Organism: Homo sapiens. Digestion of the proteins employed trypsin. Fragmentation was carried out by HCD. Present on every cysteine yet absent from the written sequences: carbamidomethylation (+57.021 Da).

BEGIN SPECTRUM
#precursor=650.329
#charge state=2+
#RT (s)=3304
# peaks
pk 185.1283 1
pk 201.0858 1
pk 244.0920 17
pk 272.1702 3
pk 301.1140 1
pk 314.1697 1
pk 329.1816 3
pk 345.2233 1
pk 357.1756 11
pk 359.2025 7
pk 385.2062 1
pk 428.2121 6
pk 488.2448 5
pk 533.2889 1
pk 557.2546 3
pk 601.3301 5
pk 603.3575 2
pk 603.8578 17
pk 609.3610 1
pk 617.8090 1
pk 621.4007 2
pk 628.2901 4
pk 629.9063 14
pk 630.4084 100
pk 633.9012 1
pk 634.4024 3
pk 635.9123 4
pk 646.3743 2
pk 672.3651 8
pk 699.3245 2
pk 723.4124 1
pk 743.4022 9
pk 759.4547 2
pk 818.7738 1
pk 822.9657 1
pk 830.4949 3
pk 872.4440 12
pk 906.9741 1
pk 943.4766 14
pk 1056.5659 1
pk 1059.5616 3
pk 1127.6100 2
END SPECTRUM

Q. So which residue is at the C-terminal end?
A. Arginine (R)

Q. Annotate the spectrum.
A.
mz,ion
272.17,y2
359.20,y3
488.24,y4
601.33,y5
672.37,y6
743.40,y7
872.44,y8
943.48,y9
1056.57,y10
1127.61,y11
244.09,b2
357.18,b3
428.21,b4
557.25,b5
628.29,b6
699.32,b7
329.18,a3
185.13,internal-AL
201.09,internal-AE
314.17,internal-LAE
385.21,internal-ALAE

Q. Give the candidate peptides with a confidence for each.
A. {"[+43.0058]-EALAEAALESPR": 0.99}

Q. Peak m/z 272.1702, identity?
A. What appears at m/z 272.1702 is y2, namely the last 2 residues (PR), charge 1+.

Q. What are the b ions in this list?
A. b2, b3, b4, b5, b6 and b7.

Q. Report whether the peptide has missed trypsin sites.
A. Count: 0.